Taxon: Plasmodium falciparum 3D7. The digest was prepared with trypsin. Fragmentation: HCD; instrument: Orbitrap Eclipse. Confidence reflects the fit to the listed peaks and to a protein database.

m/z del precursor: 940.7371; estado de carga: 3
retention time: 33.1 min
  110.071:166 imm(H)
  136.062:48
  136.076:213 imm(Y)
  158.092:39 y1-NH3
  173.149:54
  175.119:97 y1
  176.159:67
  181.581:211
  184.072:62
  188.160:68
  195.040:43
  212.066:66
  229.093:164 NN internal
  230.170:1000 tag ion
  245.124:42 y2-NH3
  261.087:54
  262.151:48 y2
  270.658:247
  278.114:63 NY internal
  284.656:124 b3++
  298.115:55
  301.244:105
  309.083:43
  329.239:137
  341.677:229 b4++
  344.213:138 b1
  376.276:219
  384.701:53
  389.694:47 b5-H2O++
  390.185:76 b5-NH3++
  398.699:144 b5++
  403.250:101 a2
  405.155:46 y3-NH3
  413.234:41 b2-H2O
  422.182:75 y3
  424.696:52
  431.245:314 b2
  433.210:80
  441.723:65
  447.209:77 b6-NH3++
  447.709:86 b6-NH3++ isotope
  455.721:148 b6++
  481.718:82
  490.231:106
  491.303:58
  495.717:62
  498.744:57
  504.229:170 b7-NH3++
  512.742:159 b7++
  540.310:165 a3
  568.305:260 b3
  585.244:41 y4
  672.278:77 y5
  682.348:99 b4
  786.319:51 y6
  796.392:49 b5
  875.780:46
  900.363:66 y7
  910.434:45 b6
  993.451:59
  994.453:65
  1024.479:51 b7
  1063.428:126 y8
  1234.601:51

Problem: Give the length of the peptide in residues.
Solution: Number of residues: 21.

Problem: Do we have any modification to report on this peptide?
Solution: Yes: a TMT 6/10/11-plex tag on the N-terminus and carbamidomethylation on C19.

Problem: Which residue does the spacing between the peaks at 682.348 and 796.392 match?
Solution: The spacing of 114.044 matches asparagine (N), whose residue mass is 114.043.

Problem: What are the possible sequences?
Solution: [TMT6plex]-NSHNNNNINYNNDYNNSYC[Carbamidomethyl]SR - 99%

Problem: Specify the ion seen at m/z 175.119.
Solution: The annotation at m/z 175.119 is y1, which stands for the last residue (R), charge 1+.

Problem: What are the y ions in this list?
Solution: y1, y2, y3, y4, y5, y6, y7 and y8.